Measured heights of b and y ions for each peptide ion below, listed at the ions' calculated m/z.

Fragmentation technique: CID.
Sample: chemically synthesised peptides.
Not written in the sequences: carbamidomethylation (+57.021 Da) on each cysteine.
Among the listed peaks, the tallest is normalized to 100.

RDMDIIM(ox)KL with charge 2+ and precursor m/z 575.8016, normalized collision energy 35
260.197 20 y2
272.135 5 b2
316.147 1 b5^2+
317.204 3 y5^2+
372.689 5 b6^2+
403.176 2 b3
407.232 21 y3
440.238 1 y7^2+
446.207 8 b7^2+
497.751 2 y8^2+
510.254 18 b8^2+
518.203 55 b4
520.316 13 y4
631.287 31 b5
633.400 27 y5
744.371 99 b6
748.427 1 y6
879.468 5 y7
891.406 100 b7
994.495 1 y8
1019.501 6 b8

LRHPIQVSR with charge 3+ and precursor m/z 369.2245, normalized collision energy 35
175.119 38 y1
181.113 1 y3^2+
204.129 4 b3^2+
245.143 3 y4^2+
262.151 7 y2
270.192 7 b2
301.685 7 y5^2+
309.198 43 b5^2+
350.211 80 y6^2+
361.219 96 y3
373.227 4 b6^2+
407.251 50 b3
418.741 15 y7^2+
422.761 14 b7^2+
466.277 11 b8^2+
489.278 100 y4
496.791 4 y8^2+
504.304 5 b4
602.362 4 y5
617.388 8 b5
699.415 4 y6
745.447 1 b6

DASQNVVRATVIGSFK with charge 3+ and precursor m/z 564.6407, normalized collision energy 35
187.071 7 b2
191.110 1 y3^2+
274.103 2 b3
276.163 1 y5^2+
294.181 1 y2
325.697 1 y6^2+
376.221 2 y7^2+
381.213 4 y3
402.162 2 b4
411.740 1 y8^2+
435.725 11 b8^2+
438.235 23 y4
471.244 8 b9^2+
489.790 13 y9^2+
516.205 2 b5
521.767 28 b10^2+
539.324 15 y10^2+
551.319 42 y5
571.302 5 b11^2+
588.859 5 y11^2+
615.273 5 b6
627.844 20 b12^2+
645.880 22 y12^2+
650.387 23 y6
656.354 9 b13^2+
709.909 19 y13^2+
714.342 8 b7
751.435 6 y7
753.425 100 y14^2+
773.405 2 b15^2+
822.472 4 y8
870.443 1 b8
941.480 1 b9
978.573 1 y9
1042.528 1 b10
1141.596 1 b11
1176.710 1 y11

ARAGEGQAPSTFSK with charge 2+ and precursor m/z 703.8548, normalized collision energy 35
228.146 3 b2
234.145 12 y2
299.183 1 b3
335.667 1 b7^2+
356.204 2 b4
369.195 1 y7^2+
371.186 1 b8^2+
381.213 15 y3
419.712 3 b9^2+
433.224 3 y8^2+
463.228 1 b10^2+
482.261 11 y4
485.247 23 b5
526.256 1 y10^2+
542.268 6 b6
554.767 1 y11^2+
569.293 10 y5
587.286 5 b12^2+
590.286 1 y12^2+
630.802 7 b13^2+
666.346 77 y6
668.336 4 y13^2+
670.327 33 b7
737.383 19 y7
741.364 100 b8
838.417 8 b9
865.441 1 y8
922.463 25 y9
925.449 18 b10
1026.496 27 b11
1051.505 2 y10
1108.527 4 y11
1173.565 44 b12
1179.564 11 y12
1260.597 24 b13

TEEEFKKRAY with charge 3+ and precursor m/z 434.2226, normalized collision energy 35
182.081 9 y1
205.113 1 y3^2+
231.098 15 b2
253.118 1 y2
269.161 1 y4^2+
333.208 1 y5^2+
360.140 3 b3
406.742 14 y6^2+
409.219 8 y3
471.264 10 y7^2+
489.183 3 b4
535.785 100 y8^2+
560.293 18 b9^2+
600.306 28 y9^2+
636.251 1 b5
665.409 1 y5
764.346 1 b6
812.478 1 y6
892.441 1 b7
941.520 1 y7